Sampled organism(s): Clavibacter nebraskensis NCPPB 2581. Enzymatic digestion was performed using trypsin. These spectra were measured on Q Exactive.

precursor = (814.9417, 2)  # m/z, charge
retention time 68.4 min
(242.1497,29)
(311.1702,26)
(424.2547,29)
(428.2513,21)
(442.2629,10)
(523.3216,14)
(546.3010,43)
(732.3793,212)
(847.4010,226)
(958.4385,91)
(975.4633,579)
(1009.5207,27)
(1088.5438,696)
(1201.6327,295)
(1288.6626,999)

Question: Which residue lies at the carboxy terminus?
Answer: R, arginine.

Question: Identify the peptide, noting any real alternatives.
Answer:
* AGLVSLLQDWSAAAAR | 99%

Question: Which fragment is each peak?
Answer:
ion	m/z
y(12)	1288.66
y(10)	1088.54
y(9)	975.46
y(11)	1201.63
y(8)	847.40
y(7)	732.38
y(9)-NH3	958.44
y(6)	546.30
b(3)	242.15
b(5)	428.25
b(6)-H2O	523.32
int. SLLQ	442.26